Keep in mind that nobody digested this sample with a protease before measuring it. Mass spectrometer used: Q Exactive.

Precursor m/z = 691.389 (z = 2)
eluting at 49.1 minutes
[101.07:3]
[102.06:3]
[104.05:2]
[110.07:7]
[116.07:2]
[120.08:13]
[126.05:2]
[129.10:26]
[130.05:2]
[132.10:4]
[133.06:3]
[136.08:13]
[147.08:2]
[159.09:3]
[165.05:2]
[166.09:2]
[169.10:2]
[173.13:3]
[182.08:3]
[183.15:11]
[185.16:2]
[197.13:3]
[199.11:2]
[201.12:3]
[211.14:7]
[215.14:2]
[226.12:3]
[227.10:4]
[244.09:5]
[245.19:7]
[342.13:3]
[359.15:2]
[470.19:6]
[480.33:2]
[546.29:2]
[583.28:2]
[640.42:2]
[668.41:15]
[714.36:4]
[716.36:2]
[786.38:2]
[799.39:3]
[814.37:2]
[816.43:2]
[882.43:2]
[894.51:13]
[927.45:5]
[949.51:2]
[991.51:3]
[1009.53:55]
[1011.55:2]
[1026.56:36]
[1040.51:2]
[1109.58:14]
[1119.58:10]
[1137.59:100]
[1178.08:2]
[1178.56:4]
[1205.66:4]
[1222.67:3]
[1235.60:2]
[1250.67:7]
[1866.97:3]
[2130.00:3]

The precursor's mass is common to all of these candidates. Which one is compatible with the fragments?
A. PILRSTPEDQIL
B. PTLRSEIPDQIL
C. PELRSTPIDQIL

The answer is A, PILRSTPEDQIL. Matched b and y ion counts: 10 for A, 7 for B and 7 for C.

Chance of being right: 99%
Fragment assignments: 1137.59 is b10 | 1009.53 is b9 | 668.41 is b6 | 894.51 is b8 | 183.15 is a2 | 1119.58 is b10-H2O | 1250.67 is b11 | 211.14 is b2 | 245.19 is y2 | 470.19 is PEDQ internal | 244.09 is DQ internal | 714.36 is y6 | 227.10 is PE internal | 132.10 is y1 | 991.51 is b9-H2O | 1222.67 is a11 | 102.06 is imm. E | 342.13 is PED internal | 199.11 is TP internal | 583.28 is PEDQI internal | 480.33 is b4